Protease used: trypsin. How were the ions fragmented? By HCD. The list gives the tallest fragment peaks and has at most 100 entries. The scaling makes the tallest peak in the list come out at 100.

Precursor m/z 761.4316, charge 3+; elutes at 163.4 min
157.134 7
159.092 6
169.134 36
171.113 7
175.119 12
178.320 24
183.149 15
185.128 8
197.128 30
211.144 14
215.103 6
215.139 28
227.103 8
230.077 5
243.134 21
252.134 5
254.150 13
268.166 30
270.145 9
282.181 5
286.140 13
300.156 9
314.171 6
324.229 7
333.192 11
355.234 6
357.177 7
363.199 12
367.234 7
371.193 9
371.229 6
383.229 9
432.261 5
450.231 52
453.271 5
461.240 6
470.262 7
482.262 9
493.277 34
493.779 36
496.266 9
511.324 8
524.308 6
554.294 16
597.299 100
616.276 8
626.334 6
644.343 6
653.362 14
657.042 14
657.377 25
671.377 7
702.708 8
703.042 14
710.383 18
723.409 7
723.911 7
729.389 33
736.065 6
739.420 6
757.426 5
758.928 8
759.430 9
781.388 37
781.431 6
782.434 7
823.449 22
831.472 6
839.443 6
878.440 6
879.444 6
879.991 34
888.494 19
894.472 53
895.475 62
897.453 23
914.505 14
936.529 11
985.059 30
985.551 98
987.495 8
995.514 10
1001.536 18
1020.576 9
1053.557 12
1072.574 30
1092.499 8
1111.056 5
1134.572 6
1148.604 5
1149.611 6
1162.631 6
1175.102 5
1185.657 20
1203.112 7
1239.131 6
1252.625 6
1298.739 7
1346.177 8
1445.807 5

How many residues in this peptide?
The peptide has 21 residues.

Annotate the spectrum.
y(1) (175.119) | y(6) (729.389) | y(8) (914.505) | y(9) (1001.536) | y(10) (1072.574) | y(11) (1185.657) | y(12) (1298.739) | y(13) (1445.807) | y(13)++ (723.409) | y(14)++ (758.928) | y(15)++ (823.449) | y(16)++ (879.991) | y(17)++ (936.529) | y(18)++ (985.059) | y(18)+++ (657.042) | y(19)++ (1020.576) | b(2) (243.134) | b(3) (314.171) | b(5) (524.308) | a(2) (215.139) | internal LAP (282.181) | internal PLL (324.229) | internal PLLE (453.271) | internal LEAF (461.240) | internal PLLEAF (671.377) | y(18)+++ 13C (657.377) | y(13)++ 13C (723.911) | y(14)++ 13C (759.430)

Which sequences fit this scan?
ELAPLLEAFLLASGKPQSLER (prob. 0.99)